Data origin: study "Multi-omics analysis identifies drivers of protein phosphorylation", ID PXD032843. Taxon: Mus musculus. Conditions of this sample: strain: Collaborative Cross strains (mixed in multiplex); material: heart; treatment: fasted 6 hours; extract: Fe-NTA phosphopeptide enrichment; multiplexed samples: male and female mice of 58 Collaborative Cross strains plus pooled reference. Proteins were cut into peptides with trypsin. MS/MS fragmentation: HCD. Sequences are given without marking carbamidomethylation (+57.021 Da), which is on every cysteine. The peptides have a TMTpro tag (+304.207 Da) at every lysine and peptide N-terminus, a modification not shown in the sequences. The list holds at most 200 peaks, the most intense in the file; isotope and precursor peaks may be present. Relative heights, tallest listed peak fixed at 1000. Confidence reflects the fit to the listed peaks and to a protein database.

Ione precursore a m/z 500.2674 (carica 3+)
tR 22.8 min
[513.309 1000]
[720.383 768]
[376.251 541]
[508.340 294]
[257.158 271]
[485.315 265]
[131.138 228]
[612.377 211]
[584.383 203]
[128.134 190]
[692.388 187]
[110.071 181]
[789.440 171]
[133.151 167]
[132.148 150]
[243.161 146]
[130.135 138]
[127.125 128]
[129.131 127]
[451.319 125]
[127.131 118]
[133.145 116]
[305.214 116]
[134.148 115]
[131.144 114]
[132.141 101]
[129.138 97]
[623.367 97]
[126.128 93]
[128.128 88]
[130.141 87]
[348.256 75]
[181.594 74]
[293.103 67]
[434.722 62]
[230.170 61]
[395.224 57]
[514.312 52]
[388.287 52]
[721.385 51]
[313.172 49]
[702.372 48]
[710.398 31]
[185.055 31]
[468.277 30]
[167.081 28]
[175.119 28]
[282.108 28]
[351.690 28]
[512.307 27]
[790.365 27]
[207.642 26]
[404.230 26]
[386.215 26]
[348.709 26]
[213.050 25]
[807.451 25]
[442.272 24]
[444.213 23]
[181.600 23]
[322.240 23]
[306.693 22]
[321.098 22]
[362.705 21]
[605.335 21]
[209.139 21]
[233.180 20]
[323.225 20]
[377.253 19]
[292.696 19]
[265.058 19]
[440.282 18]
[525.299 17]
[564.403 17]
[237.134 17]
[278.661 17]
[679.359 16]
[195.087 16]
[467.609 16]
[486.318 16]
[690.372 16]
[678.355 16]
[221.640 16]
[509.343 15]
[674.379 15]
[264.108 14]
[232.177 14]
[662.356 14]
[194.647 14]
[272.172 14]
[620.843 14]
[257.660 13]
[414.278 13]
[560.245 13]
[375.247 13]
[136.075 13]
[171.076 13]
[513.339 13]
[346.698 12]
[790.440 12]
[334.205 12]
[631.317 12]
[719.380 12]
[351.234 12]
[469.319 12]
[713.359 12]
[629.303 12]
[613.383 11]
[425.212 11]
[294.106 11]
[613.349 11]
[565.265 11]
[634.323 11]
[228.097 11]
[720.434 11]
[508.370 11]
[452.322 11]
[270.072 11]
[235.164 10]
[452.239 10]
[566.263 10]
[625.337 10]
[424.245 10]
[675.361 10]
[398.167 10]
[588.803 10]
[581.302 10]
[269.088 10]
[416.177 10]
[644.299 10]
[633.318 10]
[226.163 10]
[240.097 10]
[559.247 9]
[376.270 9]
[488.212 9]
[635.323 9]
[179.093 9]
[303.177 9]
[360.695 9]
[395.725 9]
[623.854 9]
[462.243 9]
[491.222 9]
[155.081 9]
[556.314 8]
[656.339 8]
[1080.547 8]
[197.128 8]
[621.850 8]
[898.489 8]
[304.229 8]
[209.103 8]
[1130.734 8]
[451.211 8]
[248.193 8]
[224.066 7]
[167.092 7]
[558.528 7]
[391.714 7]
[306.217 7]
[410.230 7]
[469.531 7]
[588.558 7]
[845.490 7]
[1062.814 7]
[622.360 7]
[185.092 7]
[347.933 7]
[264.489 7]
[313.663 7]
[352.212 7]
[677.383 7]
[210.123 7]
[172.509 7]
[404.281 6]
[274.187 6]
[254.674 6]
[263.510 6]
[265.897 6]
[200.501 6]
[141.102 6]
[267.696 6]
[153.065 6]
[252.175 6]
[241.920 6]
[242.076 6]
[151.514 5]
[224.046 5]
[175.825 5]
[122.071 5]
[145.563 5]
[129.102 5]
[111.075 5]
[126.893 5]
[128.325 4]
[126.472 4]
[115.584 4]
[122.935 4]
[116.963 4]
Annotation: {"451.319": "y1+ +K", "226.163": "y1++", "508.340": "y2+ +G", "254.674": "y2++", "623.367": "y3+ +D", "790.365": "y4+ +S[Phospho]", "444.213": "y5++ +P", "376.251": "b1+ +A", "513.309": "b2+ +H", "257.158": "b2++", "612.377": "b3+ +V", "306.693": "b3++", "692.388": "y4-H3PO4+", "346.698": "y4-H3PO4++", "789.440": "y5-H3PO4+", "395.224": "y5-H3PO4++", "348.256": "a1+", "485.315": "a2+", "584.383": "a3+", "467.609": "parent-H3PO4+++", "197.128": "internal VP", "209.139": "internal HV-CO", "237.134": "internal HV", "265.058": "internal PS[Phospho]", "110.071": "imm H", "305.214": "intact tag", "126.128": "reporter ion", "127.125": "reporter ion", "127.131": "reporter ion", "128.128": "reporter ion", "128.134": "reporter ion", "129.131": "reporter ion", "129.138": "reporter ion", "130.135": "reporter ion", "130.141": "reporter ion", "131.138": "reporter ion", "131.144": "reporter ion", "132.141": "reporter ion", "132.148": "reporter ion", "133.145": "reporter ion", "133.151": "reporter ion", "134.148": "reporter ion", "111.075": "imm H M+1", "257.660": "b2++ M+1", "306.217": "intact tag M+1", "377.253": "b1+ M+1", "395.725": "y5-H3PO4++ M+1", "452.322": "y1+ M+1", "486.318": "a2+ M+1", "509.343": "y2+ M+1", "514.312": "b2+ M+1", "613.383": "b3+ M+1", "790.440": "y5-H3PO4+ M+1"}
Interpretation: AHVPS[Phospho]DGK (prob. 0.99)
Elemental formula: C50[13C]14H106N13[15N]4O21P; Calculated mass: 1497.7838 Da; Error: -2.3 ppm; Cleavages seen: 7 of 7; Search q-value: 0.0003; From protein: ATP-binding cassette sub-family C member 4 (Abcc4, E9Q236); Location: 400-407; Observed mass: 1497.780 Da